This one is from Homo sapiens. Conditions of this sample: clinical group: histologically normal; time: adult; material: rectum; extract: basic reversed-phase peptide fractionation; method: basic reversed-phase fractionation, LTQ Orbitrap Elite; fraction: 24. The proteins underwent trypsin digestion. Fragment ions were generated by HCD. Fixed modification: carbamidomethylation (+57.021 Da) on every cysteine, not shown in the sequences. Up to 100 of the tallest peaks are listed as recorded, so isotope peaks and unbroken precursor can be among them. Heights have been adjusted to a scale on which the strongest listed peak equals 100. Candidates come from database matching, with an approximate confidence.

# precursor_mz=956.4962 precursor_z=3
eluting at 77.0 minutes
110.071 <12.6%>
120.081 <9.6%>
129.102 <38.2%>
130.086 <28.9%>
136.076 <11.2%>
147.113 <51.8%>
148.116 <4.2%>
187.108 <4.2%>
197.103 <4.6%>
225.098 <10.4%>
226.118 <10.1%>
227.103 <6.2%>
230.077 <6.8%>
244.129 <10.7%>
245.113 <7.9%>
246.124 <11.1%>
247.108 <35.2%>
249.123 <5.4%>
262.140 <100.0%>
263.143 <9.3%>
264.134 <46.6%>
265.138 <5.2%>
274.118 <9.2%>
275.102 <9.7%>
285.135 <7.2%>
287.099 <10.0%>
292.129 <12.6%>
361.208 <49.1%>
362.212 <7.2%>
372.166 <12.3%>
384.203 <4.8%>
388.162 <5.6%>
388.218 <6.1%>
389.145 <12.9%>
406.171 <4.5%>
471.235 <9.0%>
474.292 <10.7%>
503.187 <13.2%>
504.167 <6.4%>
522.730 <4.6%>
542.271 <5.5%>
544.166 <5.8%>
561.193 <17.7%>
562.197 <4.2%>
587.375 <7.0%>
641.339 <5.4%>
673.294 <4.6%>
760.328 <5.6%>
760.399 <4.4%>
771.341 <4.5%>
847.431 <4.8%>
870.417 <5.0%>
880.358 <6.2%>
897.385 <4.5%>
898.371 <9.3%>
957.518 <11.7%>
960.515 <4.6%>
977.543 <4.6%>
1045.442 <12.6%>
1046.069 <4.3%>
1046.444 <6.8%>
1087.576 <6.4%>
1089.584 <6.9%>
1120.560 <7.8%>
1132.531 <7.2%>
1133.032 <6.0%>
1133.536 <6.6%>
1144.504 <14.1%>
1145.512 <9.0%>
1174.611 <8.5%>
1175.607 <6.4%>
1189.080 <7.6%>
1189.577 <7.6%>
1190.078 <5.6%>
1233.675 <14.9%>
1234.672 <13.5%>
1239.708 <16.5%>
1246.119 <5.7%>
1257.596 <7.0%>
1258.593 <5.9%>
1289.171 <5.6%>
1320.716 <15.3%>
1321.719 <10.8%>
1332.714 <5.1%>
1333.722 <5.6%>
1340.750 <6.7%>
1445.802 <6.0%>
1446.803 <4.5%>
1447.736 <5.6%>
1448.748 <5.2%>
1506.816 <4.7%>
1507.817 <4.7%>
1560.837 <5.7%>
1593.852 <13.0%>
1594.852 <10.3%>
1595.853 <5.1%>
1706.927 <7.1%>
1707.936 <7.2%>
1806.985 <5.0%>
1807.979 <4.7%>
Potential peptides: {"QYNDGLSHFVISSVSPTRYELIVDK": "99%"}
Calculated mass: 2866.4501 Da
Error: +5.8 ppm
Explained intensity: 76%
Cleavages seen: 12 of 24
From protein: Laminin subunit alpha-4 (LAMA4, Q16363)
Protein positions: 1306-1330
Neutral mass: 2866.467 Da
Labelled peaks: 110.071: immonium H | 120.081: immonium F | 129.102: y1-H2O | 130.086: y1-NH3 | 136.076: immonium Y | 147.113: y1 | 148.116: y1 13C | 187.108: internal SV | 197.103: internal SH-CO | 225.098: internal SH | 230.077: internal ND | 244.129: y2-H2O | 245.113: y2-NH3 | 262.140: y2 | 263.143: y2 13C | 264.134: a2 | 265.138: a2 13C | 274.118: b2-H2O | 275.102: b2-NH3 | 285.135: internal HF | 287.099: internal NDG | 292.129: b2 | 361.208: y3 | 362.212: y3 13C | 372.166: internal SHF | 384.203: internal HFV | 388.162: b3-H2O | 389.145: b3-NH3 | 406.171: b3 | 471.235: internal SHFV | 474.292: y4 | 503.187: b4-H2O | 504.167: b4-NH3 | 522.730: b9-H2O++ | 561.193: b5-NH3 | 562.197: b5-NH3 13C | 587.375: y5 | 673.294: b6-H2O | 760.328: b7-H2O | 760.399: internal PTRYEL | 897.385: b8-H2O | 898.371: b8-NH3 | 1045.442: b9-NH3 | 1046.444: b9-NH3 13C | 1132.531: b20-NH3++ | 1133.032: b20-NH3++ 13C | 1133.536: b20-NH3++ 13C2 | 1144.504: b10-NH3 | 1145.512: b10-NH3 13C | 1189.080: b21-NH3++ | 1189.577: b21-NH3++ 13C | 1190.078: b21-NH3++ 13C2 | 1233.675: y10 | 1234.672: y10 13C | 1257.596: b11-NH3 | 1258.593: b11-NH3 13C | 1320.716: y11 | 1321.719: y11 13C | 1506.816: y13 | 1507.817: y13 13C | 1593.852: y14 | 1594.852: y14 13C | 1595.853: y14 13C2 | 1706.927: y15 | 1707.936: y15 13C